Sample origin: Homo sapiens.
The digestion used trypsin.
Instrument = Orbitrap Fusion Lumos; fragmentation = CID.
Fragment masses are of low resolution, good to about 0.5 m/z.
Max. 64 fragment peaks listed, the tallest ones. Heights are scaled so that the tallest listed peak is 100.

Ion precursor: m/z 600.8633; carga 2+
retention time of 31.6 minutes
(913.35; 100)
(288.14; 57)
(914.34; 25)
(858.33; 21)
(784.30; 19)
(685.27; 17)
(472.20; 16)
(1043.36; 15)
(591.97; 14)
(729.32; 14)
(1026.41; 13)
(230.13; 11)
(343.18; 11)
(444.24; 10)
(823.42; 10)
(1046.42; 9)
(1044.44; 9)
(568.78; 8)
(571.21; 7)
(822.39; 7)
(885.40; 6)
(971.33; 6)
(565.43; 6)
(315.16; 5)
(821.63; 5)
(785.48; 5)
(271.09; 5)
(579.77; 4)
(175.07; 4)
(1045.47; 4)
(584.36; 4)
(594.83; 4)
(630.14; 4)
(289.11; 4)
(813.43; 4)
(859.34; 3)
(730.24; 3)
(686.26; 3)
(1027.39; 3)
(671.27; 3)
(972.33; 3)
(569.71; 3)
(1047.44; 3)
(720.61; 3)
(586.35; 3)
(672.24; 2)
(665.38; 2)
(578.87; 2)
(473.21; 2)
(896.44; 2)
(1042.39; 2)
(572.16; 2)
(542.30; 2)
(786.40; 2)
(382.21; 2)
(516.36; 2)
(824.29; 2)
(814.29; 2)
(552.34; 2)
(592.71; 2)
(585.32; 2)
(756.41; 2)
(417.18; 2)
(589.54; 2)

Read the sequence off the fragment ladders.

The precursor, m/z 600.8633 with charge state 2+, has neutral mass 1199.712 Da.

y series, reading in from the C-terminus, initial value water plus a proton (19.018):
y1 175.07: +156.05 = R
y2 288.14: +113.07 = L/I
y3 417.18: +129.04 = E
y5 630.14: +212.96 = tentatively G + R, or N + V, order unknown
y6 729.32: +99.18 = V
y7 858.33: +129.01 = E
From the end of the y ladder to the whole peptide (MH+): 342.39 = L/I with the terminal +229.16

Reading the b ions from the N-terminus, with a proton (1.007) as the start:
b1 343.18: +342.17 = L/I with the terminal +229.16
b2 472.20: +129.02 = E
b3 571.21: +99.01 = V
b4 685.27: +114.06 = N
b5 784.30: +99.03 = V
b6 913.35: +129.05 = E
b7 1026.41: +113.06 = L/I
Subtract the last b ion from the whole peptide (MH+, less water): 156.30 = R

Peptide: [+229.1629]-IEVNVELR | calculated mass: 1199.708 Da. The masses do not tell L from I, so that choice is not read from the ladders.

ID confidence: confident, 99%
Assigned peaks: 913.35 is b6 | 288.14 is y2 | 914.34 is b6 M+1 | 858.33 is y7 | 784.30 is b5 | 685.27 is b4 | 472.20 is b2 | 591.97 is prec-H2O²⁺ | 729.32 is y6 | 1026.41 is b7 | 343.18 is b1 | 444.24 is a2 | 571.21 is b3 | 885.40 is a6 | 315.16 is a1 | 785.48 is b5 M+1 | 271.09 is y2-NH3 | 175.07 is y1 | 630.14 is y5 | 859.34 is y7 M+1 | 730.24 is y6 M+1 | 686.26 is b4 M+1 | 1027.39 is b7 M+1 | 473.21 is b2 M+1 | 896.44 is b6-NH3 | 572.16 is b3 M+1 | 417.18 is y3